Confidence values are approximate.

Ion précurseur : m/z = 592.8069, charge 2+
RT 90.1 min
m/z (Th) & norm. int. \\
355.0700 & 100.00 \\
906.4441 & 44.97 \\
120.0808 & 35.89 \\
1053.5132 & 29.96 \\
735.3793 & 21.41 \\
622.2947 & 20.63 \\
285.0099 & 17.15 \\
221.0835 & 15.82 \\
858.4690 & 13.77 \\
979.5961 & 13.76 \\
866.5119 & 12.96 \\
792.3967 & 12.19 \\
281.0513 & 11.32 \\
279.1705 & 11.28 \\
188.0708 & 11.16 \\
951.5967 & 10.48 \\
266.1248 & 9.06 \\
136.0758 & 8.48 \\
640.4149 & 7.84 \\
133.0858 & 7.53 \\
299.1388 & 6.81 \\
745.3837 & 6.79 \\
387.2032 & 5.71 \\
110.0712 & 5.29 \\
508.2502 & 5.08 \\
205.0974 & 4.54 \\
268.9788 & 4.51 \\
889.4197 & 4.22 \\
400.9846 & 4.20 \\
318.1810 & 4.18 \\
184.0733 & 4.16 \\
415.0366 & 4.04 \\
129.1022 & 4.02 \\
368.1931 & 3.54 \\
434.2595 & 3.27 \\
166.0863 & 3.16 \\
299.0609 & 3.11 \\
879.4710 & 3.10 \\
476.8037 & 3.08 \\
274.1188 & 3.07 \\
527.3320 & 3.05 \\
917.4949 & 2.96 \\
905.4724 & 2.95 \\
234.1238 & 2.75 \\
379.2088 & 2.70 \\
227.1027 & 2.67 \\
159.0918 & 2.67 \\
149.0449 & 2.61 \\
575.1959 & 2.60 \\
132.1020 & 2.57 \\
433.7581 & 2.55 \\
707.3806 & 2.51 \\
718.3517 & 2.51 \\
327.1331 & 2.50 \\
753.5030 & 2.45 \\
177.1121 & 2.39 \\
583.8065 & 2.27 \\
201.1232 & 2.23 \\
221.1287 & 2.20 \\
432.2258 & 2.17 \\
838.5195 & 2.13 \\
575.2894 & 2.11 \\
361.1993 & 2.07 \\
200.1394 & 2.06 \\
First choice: HQLENIGNFI
Reliability: 99%
Modified residues: none; Calculated monoisotopic mass: 1183.5986 Da; Share of listed intensity explained: 39%; Cleavages seen: 8 of 9; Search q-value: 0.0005; Organism: Homo sapiens; Precursor neutral mass: 1183.599 Da; Stretches of unproven order: H1-Q2
Ion assignments: 906.44 = b8+, 120.08 = imm(F), 1053.51 = b9+, 735.38 = b6+, 622.29 = b5+, 792.40 = b7+, 279.17 = y2+, 266.12 = b2+, 110.07 = imm(H), 508.25 = b4+, 889.42 = b8-NH3+, 368.19 = b6++, 379.21 = b3+, 132.10 = y1+, 707.38 = a6+, 718.35 = b6-NH3+, 583.81 = parent-H2O++, 432.23 = y4-H2O+, 361.20 = b3-H2O+
Probably mixed in: RIKELPELW/2 at m/z 592.35, with 205.10 = y1+, 318.18 = y2+, 527.33 = b4+, 640.41 = b5+, 866.51 = b7+, 979.60 = b8+

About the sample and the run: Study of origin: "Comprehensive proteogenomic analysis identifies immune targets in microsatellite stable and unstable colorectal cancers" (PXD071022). The analysed material came from Homo sapiens. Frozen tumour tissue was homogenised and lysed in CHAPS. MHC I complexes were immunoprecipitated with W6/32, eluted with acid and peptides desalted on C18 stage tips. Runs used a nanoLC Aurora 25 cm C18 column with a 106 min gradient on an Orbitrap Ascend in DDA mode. Recorded for this sample: material: primary tumor tissue (colon); clinical group: mucinous adenocarcinoma; extract: HLA class I peptides (W6/32 immunoprecipitation). Sample preparation did not include digestion with a protease. Measurements were performed with Orbitrap Ascend as the instrument.